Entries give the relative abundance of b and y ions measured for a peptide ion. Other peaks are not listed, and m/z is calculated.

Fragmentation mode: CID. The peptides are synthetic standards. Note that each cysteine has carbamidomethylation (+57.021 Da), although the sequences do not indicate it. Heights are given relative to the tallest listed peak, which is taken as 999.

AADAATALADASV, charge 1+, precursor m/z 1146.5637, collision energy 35
572.267 70 b7
575.304 30 y6
646.341 30 y7
685.352 270 b8
747.388 40 y8
756.389 350 b9
871.416 400 b10
942.453 949 b11
1004.490 20 y11
1029.485 999 b12

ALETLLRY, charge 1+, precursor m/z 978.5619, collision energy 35
314.171 20 b3
338.182 40 y2
415.219 70 b4
451.266 40 y3
528.303 140 b5
564.350 60 y4
641.387 70 b6
665.398 999 y5
794.441 40 y6
797.488 709 b7
907.525 20 y7

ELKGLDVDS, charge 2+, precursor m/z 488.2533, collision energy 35
214.629 461 b4++
221.077 999 y2
243.134 154 b2
320.145 230 y3
328.684 154 b6++
367.190 154 y7++
371.229 230 b3
423.732 384 y8++
428.250 77 b4
435.172 538 y4
435.732 845 b8++
541.334 154 b5
605.278 154 y6
656.361 154 b6
733.373 384 y7
755.430 461 b7
870.457 384 b8

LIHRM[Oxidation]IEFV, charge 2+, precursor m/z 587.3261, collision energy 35
227.175 20 b2
265.155 130 y2
364.234 40 b3
390.731 50 b6++
394.197 10 y3
455.252 460 b7++
474.242 470 y7++
520.335 40 b4
528.787 999 b8++
530.784 60 y8++
667.371 20 b5
780.455 120 b6
810.418 70 y6
909.497 240 b7
947.477 70 y7
1056.566 10 b8

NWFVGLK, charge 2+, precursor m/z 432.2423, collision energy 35
147.113 20 y1
301.130 320 b2
317.218 90 y3
375.221 110 y6++
416.287 120 y4
448.198 50 b3
547.266 20 b4
563.355 999 y5
717.372 30 b6
749.434 40 y6

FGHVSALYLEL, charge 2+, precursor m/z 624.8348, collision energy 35
261.145 60 y2
374.229 60 y3
438.224 20 b8++
441.224 30 b4
494.766 130 b9++
528.257 20 b5
537.292 110 y4
559.287 999 b10++
599.294 30 b6
650.376 20 y5
712.378 150 b7
808.445 20 y7
875.441 220 b8
988.525 320 b9
1117.568 60 b10

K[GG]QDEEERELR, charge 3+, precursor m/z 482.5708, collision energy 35
175.119 60 y1
287.177 110 y4++
288.203 350 y2
308.140 10 b4++
351.698 999 y5++
371.204 60 b2
372.662 10 b5++
416.220 180 y6++
417.246 80 y3
437.183 70 b6++
486.231 10 b3
515.233 30 b7++
538.254 669 y8++
573.347 20 y4
579.755 370 b8++
602.284 300 y9++
615.273 60 b4
636.297 40 b9++
744.316 140 b5
873.358 20 b6

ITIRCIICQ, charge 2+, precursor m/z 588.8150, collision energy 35
215.139 10 b2
307.107 509 y2
420.191 180 y3
435.765 10 b7++
481.749 30 y7++
484.324 80 b4
515.780 140 b8++
532.273 20 y8++
533.275 10 y4
644.355 20 b5
693.306 60 y5
757.439 330 b6
849.407 40 y6
870.523 999 b7
962.491 60 y7
1030.554 370 b8

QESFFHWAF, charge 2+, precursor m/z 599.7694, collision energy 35
237.123 97 y2
258.108 161 b2
423.203 129 y3
427.703 32 y6++
471.219 129 y7++
481.711 161 b7++
492.209 32 b4
517.230 999 b8++
535.740 64 y8++
560.262 258 y4
707.330 354 y5
776.336 161 b6
854.398 97 y6
941.430 258 y7
962.416 97 b7
1033.453 161 b8

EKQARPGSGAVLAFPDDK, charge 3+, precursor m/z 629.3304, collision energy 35
258.145 30 b2
262.140 250 y2
311.148 30 y5++
346.666 10 y6++
355.701 20 b6++
377.167 30 y3
384.212 10 b7++
386.203 40 b3
403.208 50 y7++
427.728 10 b8++
452.742 30 y8++
456.238 60 b9++
457.241 40 b4
474.219 380 y4
488.261 20 y9++
491.757 40 b10++
516.772 30 y10++
541.291 200 b11++
560.288 40 y11++
588.798 799 y12++
597.833 380 b12++
613.342 120 b5
621.288 669 y5
633.352 30 b13++
637.325 70 y13++
692.325 919 y6
706.886 190 b14++
710.394 10 b6
715.375 120 y14++
750.894 460 y15++
755.412 50 b15++
805.409 819 y7
812.926 529 b16++
814.923 999 y16++
854.448 10 b8
870.439 130 b17++
878.971 40 y17++
904.477 170 y8
911.469 10 b9
975.515 20 y9
982.506 40 b10
1032.536 20 y10
1081.575 30 b11

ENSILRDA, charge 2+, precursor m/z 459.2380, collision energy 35
205.082 90 y2
244.093 50 b2
331.125 20 b3
337.695 20 y6++
357.201 20 b6++
361.183 639 y3
394.717 120 y7++
414.714 60 b7++
444.209 60 b4
474.267 999 y4
557.293 20 b5
587.351 110 y5
674.383 150 y6
713.394 30 b6

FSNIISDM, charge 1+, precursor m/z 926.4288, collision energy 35
349.151 150 b3
462.235 649 b4
465.201 80 y4
575.319 999 b5
578.285 60 y5
662.351 310 b6
692.328 100 y6
777.378 649 b7